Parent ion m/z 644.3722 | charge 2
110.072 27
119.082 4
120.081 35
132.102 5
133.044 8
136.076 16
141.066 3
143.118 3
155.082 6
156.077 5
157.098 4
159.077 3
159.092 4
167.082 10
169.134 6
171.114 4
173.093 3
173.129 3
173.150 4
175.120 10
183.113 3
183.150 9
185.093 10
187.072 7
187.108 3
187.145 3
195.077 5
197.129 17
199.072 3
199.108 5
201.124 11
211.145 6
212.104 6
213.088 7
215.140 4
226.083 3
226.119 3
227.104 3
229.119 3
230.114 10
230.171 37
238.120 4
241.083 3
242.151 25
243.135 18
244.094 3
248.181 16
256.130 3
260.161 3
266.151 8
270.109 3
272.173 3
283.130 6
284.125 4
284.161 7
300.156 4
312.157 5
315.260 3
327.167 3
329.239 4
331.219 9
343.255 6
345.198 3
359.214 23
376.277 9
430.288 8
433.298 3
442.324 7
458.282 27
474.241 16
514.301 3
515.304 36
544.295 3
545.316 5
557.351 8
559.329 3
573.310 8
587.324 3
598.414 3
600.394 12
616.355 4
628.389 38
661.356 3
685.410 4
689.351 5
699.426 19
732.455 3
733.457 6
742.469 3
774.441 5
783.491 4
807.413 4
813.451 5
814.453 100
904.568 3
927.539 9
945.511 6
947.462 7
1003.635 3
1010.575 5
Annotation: y1 (175.120), b1 (345.198), b2 (458.282), b3 (515.304), b4 (628.389), y6-NH3 (813.451), a2 (430.288), a4 (600.394), imm W (159.092), cleaved tag (230.171)
Candidates, best first: {"[+229.1629]-N[+0.9840]LGIWLWR": "probable"}
Molecular formula: C60[13C]4H95N14[15N]O13
Calculated monoisotopic mass: 1286.7338 Da
Precursor error: -3.1 ppm

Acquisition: This one is from Mus musculus.